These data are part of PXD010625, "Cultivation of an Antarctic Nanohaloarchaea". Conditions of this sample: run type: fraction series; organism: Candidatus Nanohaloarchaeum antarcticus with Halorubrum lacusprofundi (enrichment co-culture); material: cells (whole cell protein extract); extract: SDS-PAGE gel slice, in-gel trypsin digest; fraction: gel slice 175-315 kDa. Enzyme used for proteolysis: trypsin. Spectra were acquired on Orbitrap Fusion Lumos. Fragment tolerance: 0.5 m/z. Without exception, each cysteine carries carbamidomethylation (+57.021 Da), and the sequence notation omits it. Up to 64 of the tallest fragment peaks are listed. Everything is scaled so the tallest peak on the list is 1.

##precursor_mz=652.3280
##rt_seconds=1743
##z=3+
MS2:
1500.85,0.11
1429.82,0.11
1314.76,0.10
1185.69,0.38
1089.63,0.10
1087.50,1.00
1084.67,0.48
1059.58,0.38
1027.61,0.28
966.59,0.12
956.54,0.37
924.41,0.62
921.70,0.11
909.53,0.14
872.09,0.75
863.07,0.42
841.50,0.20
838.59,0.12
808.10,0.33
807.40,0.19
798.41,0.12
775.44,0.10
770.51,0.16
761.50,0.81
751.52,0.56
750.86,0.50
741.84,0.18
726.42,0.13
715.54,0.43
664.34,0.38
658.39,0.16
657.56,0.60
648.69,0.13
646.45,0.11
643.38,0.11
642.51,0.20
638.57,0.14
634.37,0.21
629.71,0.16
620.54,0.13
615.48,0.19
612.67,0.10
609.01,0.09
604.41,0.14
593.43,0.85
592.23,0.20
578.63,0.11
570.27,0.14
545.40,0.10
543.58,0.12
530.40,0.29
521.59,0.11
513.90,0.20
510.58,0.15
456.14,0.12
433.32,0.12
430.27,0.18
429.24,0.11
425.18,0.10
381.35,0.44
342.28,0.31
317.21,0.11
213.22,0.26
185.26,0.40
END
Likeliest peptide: LVEIADETGADAISHGATGK
Estimated probability: 0.99
Alternatives: n/a
Modifications: none | Calculated monoisotopic mass: 1953.9643 Da | Mass error: -1.1 ppm | Intensity explained: 43% | Bond coverage: 13 of 19 | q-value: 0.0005 | Order not shown by the fragments: E7-T8, A12-I13, G16-K20
Ion assignments: 185.26 (a2), 213.22 (b2), 342.28 (b3), 433.32 (y5), 570.27 (y6), 593.43 (y13(2+) or b12(2+)), 646.45 (parent-H2O(3+)), 657.56 (y7), 658.39 (y7 13C), 715.54 (y15(2+)), 750.86 (y16(2+)), 770.51 (y8 or b7), 807.40 (y17(2+)), 841.50 (y9), 872.09 (y18(2+)), 921.70 (y19(2+)), 956.54 (y10), 1027.61 (y11), 1084.67 (y12), 1185.69 (y13 or b12), 1314.76 (y14), 1429.82 (y15), 1500.85 (y16)